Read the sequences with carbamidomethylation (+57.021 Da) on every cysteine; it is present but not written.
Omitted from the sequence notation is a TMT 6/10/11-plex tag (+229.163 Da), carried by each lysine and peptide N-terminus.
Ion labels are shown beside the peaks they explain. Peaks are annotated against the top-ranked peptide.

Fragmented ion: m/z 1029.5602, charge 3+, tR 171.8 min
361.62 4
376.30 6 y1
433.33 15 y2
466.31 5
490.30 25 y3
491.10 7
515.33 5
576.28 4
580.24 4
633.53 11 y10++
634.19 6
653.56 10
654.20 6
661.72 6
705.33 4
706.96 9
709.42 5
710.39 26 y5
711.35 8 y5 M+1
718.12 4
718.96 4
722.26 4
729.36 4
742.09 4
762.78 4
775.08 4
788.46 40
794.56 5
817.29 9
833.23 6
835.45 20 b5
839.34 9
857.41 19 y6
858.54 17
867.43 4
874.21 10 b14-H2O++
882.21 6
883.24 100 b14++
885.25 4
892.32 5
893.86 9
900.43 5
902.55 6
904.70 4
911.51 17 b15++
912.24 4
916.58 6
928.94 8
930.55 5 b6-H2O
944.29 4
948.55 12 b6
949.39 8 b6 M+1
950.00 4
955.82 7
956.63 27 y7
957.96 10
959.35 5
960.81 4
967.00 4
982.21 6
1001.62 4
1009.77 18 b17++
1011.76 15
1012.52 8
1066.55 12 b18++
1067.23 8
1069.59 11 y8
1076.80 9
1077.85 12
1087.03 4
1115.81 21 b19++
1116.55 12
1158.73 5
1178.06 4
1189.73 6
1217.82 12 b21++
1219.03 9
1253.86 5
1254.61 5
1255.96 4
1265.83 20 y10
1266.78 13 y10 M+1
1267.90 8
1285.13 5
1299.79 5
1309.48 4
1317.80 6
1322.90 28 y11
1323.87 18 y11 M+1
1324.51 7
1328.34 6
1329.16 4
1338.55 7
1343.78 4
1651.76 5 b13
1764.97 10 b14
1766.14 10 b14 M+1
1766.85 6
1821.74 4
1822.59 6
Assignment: SYELLLGATCDAQLGPVIVFGYGGK
Certainty: 99%
Mods: only the fixed ones | Molecular formula: C136[13C]8H226N30[15N]2O40S | Mass error: +0.8 ppm | Share of listed intensity explained: 51% | Backbone bonds with an ion: 13 of 24 | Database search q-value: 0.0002 | Species: Paratrimastix pyriformis | Observed mass: 3085.659 Da

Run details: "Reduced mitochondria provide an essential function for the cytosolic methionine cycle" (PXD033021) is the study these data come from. Sample organism: Paratrimastix pyriformis. Sample conditions: material: cells; tmt channels: differential centrifugation subcellular fractions (LOPIT). The digestion used trypsin. Acquisition details: instrument Orbitrap Fusion, fragmentation CID. MS2 resolution: low (0.5 m/z tolerance).